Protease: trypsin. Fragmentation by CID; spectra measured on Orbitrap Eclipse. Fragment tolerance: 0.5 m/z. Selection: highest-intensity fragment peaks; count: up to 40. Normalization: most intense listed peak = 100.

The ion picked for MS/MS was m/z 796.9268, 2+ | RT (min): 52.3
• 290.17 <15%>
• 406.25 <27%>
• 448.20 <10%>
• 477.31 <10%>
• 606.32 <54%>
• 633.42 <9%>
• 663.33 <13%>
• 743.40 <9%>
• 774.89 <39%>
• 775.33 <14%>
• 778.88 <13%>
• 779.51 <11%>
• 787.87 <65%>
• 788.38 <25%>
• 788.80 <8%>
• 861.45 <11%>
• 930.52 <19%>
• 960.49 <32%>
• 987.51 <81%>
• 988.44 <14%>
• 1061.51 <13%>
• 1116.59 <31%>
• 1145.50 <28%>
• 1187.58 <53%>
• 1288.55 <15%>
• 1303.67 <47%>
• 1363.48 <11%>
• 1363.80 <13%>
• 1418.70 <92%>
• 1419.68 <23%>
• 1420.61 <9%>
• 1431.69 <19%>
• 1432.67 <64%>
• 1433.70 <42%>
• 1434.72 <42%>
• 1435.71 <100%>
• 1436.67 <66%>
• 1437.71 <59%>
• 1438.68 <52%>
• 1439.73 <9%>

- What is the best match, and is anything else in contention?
  (+304.21)-TAEGPTVTLEDR
Conf.: very high, 99%

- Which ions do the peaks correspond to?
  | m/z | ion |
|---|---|
| 290.17 | y_2 |
| 633.42 | y_5 |
| 930.52 | y_8 |
| 987.51 | y_9 |
| 1116.59 | y_10 |
| 1187.58 | y_11 |
| 406.25 | b_1 |
| 477.31 | b_2 |
| 606.32 | b_3 |
| 663.33 | b_4 |
| 861.45 | b_6 |
| 960.49 | b_7 |
| 1061.51 | b_8 |
| 1303.67 | b_10 |
| 1418.70 | b_11 |
| 743.40 | b_5-NH3 |
| 787.87 | p-H2O^2+ |
| 988.44 | y_9 13C |
| 1419.68 | b_11 13C |

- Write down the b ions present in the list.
  b1, b2, b3, b4, b6, b7, b8, b10 and b11.

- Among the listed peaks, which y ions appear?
  y2, y5, y8, y9, y10 and y11.

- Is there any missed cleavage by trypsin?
  No.

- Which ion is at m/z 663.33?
  The ion b_4 gives the peak at m/z 663.33; it corresponds to the first 4 residues (TAEG), charge 1+.